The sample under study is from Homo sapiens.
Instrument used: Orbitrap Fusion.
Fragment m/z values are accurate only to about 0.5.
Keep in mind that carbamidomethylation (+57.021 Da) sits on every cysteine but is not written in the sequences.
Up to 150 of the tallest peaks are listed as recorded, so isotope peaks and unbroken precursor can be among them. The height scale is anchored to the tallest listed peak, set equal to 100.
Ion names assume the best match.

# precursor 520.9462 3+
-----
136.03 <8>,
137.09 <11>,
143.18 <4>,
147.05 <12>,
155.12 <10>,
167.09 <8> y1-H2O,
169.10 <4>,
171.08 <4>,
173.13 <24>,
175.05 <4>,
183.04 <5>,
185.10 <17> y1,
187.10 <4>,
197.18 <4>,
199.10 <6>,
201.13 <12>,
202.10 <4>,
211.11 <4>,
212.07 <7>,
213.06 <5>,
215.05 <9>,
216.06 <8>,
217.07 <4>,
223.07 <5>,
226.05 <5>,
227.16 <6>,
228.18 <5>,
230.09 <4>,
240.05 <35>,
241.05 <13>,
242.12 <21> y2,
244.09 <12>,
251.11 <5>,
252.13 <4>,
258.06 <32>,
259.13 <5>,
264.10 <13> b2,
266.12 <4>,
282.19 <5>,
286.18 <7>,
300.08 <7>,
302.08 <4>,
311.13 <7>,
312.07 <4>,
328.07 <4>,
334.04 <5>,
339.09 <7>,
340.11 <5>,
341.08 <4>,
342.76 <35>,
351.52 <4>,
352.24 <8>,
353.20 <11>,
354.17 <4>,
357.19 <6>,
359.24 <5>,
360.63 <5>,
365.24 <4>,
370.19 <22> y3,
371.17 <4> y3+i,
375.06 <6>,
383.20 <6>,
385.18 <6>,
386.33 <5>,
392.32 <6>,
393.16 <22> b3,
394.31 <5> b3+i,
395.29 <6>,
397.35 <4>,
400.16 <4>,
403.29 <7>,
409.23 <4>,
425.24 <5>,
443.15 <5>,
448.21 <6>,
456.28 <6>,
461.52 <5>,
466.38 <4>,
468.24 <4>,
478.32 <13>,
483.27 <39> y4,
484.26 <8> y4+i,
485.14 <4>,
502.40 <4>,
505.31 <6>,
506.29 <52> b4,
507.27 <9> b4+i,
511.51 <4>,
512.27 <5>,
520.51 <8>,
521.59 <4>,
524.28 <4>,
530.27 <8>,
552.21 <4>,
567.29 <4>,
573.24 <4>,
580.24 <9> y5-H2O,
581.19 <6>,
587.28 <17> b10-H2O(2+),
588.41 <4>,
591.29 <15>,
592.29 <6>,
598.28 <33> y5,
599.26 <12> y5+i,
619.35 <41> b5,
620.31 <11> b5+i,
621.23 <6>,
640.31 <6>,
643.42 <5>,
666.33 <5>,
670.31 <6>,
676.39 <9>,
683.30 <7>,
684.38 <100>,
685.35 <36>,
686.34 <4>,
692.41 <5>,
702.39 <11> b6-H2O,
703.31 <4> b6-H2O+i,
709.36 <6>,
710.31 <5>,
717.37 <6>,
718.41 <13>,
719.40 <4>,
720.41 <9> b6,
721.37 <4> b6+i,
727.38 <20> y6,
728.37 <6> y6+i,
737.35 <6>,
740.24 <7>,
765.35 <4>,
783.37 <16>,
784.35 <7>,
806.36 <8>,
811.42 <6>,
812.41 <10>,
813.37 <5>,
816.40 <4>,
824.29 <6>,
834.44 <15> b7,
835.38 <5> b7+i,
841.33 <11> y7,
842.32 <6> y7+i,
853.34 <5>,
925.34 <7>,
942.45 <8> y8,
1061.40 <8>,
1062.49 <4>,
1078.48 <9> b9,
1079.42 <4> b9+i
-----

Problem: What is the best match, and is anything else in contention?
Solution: {"R(+10)PELLTNEDLQGR(+10)": 0.99}